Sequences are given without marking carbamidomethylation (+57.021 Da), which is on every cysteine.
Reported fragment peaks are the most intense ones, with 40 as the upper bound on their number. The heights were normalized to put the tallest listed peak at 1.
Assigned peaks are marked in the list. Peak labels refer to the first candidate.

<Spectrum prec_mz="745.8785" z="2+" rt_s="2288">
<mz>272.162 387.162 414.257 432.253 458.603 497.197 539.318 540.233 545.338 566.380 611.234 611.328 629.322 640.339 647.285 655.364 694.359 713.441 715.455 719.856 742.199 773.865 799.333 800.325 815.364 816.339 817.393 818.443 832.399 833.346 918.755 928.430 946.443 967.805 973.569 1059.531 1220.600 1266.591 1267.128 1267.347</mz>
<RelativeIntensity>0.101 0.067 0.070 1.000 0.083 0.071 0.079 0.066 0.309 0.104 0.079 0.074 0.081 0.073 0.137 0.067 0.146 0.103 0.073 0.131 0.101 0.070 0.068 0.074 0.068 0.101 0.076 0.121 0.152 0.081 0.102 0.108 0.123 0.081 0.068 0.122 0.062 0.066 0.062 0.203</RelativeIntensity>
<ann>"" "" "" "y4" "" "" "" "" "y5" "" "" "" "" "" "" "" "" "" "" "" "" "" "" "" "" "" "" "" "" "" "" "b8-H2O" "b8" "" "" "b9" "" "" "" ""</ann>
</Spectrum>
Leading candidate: TSESNQWLLPSTK
Probability correct: 0.90
Runners-up: none
Mods: none
Mass error: +0.8 ppm
Explained intensity: 34%
Backbone bonds with an ion: 2 of 12
Observed mass: 1489.742 Da

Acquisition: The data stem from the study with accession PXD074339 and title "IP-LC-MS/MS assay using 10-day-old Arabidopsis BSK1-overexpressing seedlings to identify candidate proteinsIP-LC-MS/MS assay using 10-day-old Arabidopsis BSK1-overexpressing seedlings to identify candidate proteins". Sample: Arabidopsis thaliana. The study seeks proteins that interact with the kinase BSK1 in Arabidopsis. Sample details: material: seedlings; time: 10 days; extract: anti-GFP immunoprecipitation. Cleaved with trypsin. Note that the data were acquired on timsTOF Pro with CID fragmentation.